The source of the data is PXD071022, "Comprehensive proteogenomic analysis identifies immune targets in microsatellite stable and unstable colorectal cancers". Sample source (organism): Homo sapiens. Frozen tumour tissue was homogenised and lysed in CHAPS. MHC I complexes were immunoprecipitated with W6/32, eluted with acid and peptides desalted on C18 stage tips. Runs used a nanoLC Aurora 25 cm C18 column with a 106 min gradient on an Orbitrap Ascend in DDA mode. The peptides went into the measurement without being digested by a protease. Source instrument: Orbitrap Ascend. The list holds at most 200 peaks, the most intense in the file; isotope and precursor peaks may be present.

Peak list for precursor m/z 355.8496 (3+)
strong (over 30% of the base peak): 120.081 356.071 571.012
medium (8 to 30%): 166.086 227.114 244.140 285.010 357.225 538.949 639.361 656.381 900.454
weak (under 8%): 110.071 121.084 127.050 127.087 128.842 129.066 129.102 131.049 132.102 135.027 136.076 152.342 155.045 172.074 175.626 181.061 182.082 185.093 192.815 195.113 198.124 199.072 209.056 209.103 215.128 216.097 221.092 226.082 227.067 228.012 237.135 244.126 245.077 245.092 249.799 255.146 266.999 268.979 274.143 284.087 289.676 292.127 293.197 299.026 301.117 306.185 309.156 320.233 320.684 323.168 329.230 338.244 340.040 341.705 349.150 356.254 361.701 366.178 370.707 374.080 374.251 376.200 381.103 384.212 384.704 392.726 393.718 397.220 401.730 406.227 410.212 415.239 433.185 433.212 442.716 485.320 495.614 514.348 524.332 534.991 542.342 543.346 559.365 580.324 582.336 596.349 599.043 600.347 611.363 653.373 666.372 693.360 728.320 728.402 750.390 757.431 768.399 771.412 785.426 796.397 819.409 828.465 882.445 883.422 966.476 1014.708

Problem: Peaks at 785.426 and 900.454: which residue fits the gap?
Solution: A gap of 115.028 fits aspartate (D), residue mass 115.027.

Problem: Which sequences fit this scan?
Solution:
  SRIKGNEDF 99%

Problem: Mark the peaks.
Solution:
120.081,imm F
121.084,imm F iso1
166.086,y1
227.067,internal ED-H2O
227.114,b2-NH3
244.140,b2
245.077,internal ED
329.230,a3
384.212,b7-H2O(2+)
384.704,b7-NH3(2+)
485.320,b4
514.348,a5
524.332,b5-H2O
542.342,b5
543.346,b5 iso1
639.361,b6-NH3
656.381,b6
757.431,a7
768.399,b7-NH3
785.426,b7
882.445,b8-H2O
883.422,b8-NH3
900.454,b8

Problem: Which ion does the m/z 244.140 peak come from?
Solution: The peak at m/z 244.140 comes from b2, that is, the first 2 residues (SR), charge 1+.

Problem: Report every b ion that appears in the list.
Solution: b2, b4, b5, b6, b7 and b8.

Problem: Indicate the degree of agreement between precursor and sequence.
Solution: From the calculated m/z, 355.8490, an error of +1.8 ppm follows.